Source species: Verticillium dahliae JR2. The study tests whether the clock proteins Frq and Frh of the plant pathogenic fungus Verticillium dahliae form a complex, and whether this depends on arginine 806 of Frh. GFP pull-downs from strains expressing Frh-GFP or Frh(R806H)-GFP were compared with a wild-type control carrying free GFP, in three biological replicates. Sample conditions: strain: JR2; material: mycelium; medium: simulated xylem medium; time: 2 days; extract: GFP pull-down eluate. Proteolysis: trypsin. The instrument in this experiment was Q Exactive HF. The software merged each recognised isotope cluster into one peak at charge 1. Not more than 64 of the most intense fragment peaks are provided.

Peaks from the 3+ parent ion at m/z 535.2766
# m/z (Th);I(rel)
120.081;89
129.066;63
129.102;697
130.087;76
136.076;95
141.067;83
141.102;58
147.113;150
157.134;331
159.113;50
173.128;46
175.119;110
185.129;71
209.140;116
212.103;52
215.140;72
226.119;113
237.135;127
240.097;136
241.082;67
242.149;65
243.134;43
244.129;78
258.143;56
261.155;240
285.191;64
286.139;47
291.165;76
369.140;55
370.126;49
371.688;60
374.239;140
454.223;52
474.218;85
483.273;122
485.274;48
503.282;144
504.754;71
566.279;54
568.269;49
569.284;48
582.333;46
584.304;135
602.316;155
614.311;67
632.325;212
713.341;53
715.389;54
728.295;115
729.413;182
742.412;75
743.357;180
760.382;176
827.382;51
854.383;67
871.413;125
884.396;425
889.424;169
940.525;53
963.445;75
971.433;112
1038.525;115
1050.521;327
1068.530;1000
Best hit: [Carbamidomethyl]-VKETSIEQEELNK, 0.70 or VK[Carbamidomethyl]ETSIEQEELNK, 0.05 or none of these, 0.25
Localization is not certain.
Annotation (top candidate): 147.113 [y1 +K]; 261.155 [y2 +N]; 374.239 [y3 +L]; 503.282 [y4 +E]; 632.325 [y5 +E]; 760.382 [y6 +Q]; 889.424 [y7 +E]; 285.191 [b2 +[Carbamidomethyl]-VK]; 258.143 [b4++ +ET]; 602.316 [b5 +S]; 130.087 [y1-NH3]; 244.129 [y2-NH3]; 485.274 [y4-H2O]; 614.311 [y5-H2O]; 743.357 [y6-NH3]; 371.688 [y6-H2O++]; 871.413 [y7-H2O]; 584.304 [b5-H2O]; 129.102 [a1]